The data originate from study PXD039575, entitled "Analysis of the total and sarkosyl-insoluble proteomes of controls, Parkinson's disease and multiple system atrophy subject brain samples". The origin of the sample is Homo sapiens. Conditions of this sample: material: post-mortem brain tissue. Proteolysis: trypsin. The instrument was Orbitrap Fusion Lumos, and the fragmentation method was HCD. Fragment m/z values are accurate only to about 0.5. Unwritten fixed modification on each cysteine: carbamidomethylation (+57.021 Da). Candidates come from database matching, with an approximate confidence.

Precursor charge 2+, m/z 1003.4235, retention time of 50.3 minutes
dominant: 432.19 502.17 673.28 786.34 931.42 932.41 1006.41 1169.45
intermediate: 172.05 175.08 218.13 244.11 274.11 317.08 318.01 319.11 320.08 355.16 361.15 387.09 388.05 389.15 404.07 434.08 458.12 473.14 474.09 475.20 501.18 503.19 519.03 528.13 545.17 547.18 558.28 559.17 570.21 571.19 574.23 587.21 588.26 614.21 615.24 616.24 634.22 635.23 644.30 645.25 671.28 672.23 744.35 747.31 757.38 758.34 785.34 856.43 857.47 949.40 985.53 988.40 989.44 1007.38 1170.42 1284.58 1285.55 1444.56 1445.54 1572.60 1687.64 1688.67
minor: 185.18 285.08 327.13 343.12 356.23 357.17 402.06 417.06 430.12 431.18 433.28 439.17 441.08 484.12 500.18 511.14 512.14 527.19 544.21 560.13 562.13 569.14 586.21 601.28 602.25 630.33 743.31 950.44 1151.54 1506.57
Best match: NGFDQCDYGW(+15.99)LSDASVR
Chance of being right: 90%
PTMs: oxidation on W10 | Chemical formula: C85H120N24O31S | Precursor error: +2.6 ppm | Share of listed intensity explained: 39% | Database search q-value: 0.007 | Protein match: Versican core protein (VCAN, P13611) | Location: 289-305 | Stretches of unproven order: N1-G2
What each peak is:
172.05: b2
175.08: y1
274.11: y2
319.11: b3
343.12: y3-H2O
361.15: y3
417.06: b4-NH3
432.19: y4
433.28: y4 iso1
434.08: b4
544.21: b5-H2O
545.17: b5-NH3
547.18: y5
562.13: b5
616.24: y6-H2O
634.22: y6
635.23: y6 iso1
747.31: y7
949.40: y8
950.44: y8 iso1
988.40: y9-H2O
1006.41: y9
1007.38: y9 iso1
1169.45: y10
1170.42: y10 iso1
1284.58: y11
1285.55: y11 iso1
1444.56: y12
1445.54: y12 iso1
1572.60: y13
1687.64: y14
1688.67: y14 iso1